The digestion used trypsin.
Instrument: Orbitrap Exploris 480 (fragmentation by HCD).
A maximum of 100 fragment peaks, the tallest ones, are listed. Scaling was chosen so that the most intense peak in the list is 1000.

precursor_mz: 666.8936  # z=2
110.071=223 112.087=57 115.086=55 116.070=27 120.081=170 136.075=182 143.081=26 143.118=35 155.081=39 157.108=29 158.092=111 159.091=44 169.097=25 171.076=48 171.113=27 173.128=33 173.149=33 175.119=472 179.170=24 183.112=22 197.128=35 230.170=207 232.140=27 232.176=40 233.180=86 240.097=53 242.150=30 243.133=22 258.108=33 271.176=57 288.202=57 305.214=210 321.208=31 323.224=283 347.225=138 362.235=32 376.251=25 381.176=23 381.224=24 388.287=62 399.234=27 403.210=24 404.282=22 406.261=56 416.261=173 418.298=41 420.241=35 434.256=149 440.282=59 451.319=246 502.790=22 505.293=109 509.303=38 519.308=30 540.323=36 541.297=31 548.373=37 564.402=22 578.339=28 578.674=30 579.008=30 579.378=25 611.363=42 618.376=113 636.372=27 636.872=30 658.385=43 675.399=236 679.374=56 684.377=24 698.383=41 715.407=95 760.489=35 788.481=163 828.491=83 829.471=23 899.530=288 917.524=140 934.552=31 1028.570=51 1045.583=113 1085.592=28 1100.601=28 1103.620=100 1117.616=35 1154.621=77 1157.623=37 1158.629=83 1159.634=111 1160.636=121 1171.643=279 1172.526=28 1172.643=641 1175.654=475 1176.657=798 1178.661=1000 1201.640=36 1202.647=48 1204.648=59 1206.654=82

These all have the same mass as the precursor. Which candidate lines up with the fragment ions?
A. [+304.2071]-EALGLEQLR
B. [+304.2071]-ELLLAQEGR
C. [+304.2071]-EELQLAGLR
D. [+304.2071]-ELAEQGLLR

Option: A; peptide: [+304.2071]-EALGLEQLR.

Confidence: confident
Assignments:
m/z 175.119: y1
m/z 288.202: y2
m/z 416.261: y3
m/z 658.385: y5
m/z 715.407: y6
m/z 828.491: y7
m/z 899.530: y8
m/z 434.256: b1
m/z 505.293: b2
m/z 618.376: b3
m/z 675.399: b4
m/z 788.481: b5
m/z 917.524: b6
m/z 1045.583: b7
m/z 157.108: y1-H2O
m/z 158.092: y1-NH3
m/z 271.176: y2-NH3
m/z 399.234: y3-NH3
m/z 698.383: y6-NH3
m/z 406.261: a1
m/z 760.489: a5
m/z 242.150: int(ALG)
m/z 112.087: imm R-NH3
m/z 305.214: intact tag